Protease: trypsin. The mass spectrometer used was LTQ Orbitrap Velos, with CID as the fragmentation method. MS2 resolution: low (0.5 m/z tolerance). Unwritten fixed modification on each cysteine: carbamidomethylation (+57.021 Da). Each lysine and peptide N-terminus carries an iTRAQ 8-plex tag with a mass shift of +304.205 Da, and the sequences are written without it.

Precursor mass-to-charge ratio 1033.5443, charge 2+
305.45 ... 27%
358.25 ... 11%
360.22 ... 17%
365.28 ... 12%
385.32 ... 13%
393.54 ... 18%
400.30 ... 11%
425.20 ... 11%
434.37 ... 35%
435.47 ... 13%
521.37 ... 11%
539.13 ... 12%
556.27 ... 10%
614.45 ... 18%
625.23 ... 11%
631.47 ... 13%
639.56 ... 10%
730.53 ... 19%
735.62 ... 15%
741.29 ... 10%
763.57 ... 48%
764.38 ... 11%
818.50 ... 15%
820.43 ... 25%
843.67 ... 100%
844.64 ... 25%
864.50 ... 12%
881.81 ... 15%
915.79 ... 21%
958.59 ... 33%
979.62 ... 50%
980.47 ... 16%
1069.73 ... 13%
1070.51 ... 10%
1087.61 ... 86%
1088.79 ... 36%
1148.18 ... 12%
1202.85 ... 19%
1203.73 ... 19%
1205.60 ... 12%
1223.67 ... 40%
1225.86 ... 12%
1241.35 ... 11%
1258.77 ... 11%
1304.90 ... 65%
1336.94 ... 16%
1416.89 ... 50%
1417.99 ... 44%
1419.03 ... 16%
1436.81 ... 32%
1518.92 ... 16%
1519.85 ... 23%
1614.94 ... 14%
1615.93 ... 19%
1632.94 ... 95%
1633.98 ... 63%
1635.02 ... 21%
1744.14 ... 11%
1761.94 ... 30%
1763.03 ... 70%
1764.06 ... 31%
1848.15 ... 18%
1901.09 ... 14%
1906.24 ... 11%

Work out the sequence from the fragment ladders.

Precursor at m/z 1033.5443 and 2+, hence neutral mass 2065.074 Da.

y ions: C-terminus first, starting mass water plus a proton (19.018):
y? 631.47: +612.45 = an unread stretch
y? 730.53: +99.06 = V
y? 843.67: +113.14 = L/I
y? 958.59: +114.92 = D
y? 1087.61: +129.02 = E
y? 1202.85: +115.24 = D
y? 1416.89: +214.04 = perhaps D + V, or L/I + T (order unknown)
y? 1632.94: +216.05 = perhaps D + T, or E + S (order unknown)
Delta mass, final y ion to intact peptide (MH+): 433.14 = E with the terminal +304.21

Series: b; read from: N-terminus; start: a proton (1.007):
b1 434.37: +433.36 = E with the terminal +304.21
b2 521.37: +87.00 = S
b4 763.57: +242.20 = perhaps E + L/I, or N + Q (order unknown)
b5 864.50: +100.93 = T
b6 979.62: +115.12 = D
b8 1223.67: +244.05 = perhaps D + E, or F + P, or L/I + M, or M(+15.99) + P (order unknown)
b? 1763.03: +539.36 = an unread stretch
MH+ less water exceeds the last b ion by 285.04, corresponding to perhaps E + R, or V + W (order unknown)

From b 521.37, y 1416.89 and the neutral mass: 128.83 = E
From b 763.57, y 1416.89 and the neutral mass: 113.37 = L/I
From b 1763.03, y 631.47 and the neutral mass: 327.41 = an unread stretch

These singly charged ions give only part of the sequence: ESELTDEDLV[327.41][285.04]. L stands for leucine or isoleucine, which have the same mass.

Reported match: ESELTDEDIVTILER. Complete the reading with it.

327.41 Da is TIL, whose residues add up to 327.216.
285.04 Da is ER, whose residues add up to 285.144.
Peptide mass: 2065.073 Da (calculated).

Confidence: 0.99
Explained peaks: 400.30 is y3-17 | 434.37 is b1 | 435.47 is b1 iso1 | 521.37 is b2 | 614.45 is y5-17 | 631.47 is y5 | 730.53 is y6 | 735.62 is a4 | 763.57 is b4 | 764.38 is b4 iso1 | 843.67 is y7 | 844.64 is y7 iso1 | 864.50 is b5 | 958.59 is y8 | 979.62 is b6 | 980.47 is b6 iso1 | 1069.73 is y9-18 | 1087.61 is y9 | 1088.79 is y9 iso1 | 1202.85 is y10 | 1205.60 is b8-18 | 1223.67 is b8 | 1416.89 is y12 | 1417.99 is y12 iso1 | 1518.92 is b11-18 | 1614.94 is y14-18 | 1615.93 is y14-17 | 1632.94 is y14 | 1633.98 is y14 iso1 | 1763.03 is b13 | 1764.06 is b13 iso1